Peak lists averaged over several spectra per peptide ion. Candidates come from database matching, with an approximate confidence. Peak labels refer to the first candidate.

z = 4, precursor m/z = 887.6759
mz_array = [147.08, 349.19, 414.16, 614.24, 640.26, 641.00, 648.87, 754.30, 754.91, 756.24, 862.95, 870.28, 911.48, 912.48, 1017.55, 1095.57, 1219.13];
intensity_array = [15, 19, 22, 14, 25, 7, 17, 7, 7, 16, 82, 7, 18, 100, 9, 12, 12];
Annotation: y1 = 147.08, b10++ = 648.87, b12++ = 754.91, y6 = 756.24, b14++ = 862.95, y7 = 870.28, b15++ = 912.48, b17++ = 1017.55, b19-H2O++ = 1095.57
Likeliest peptide: [iTRAQ4plex]-SPSDVK[iTRAQ4plex]PLPSPDTDVPLSSVEIENPETS[Phospho]DQ
Estimated probability: 0.30
Alternative assignments: [iTRAQ4plex]-SPSDVK[iTRAQ4plex]PLPSPDTDVPLSSVEIENPET[Phospho]SDQ (prob. 0.20); [iTRAQ4plex]-SPSDVK[iTRAQ4plex]PLPSPDTDVPLS[Phospho]SVEIENPETSDQ (prob. 0.15); [iTRAQ4plex]-SPSDVK[iTRAQ4plex]PLPSPDTDVPLSS[Phospho]VEIENPETSDQ (prob. 0.15)

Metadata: Biological source: Plasmodium falciparum. How were the ions fragmented? By HCD.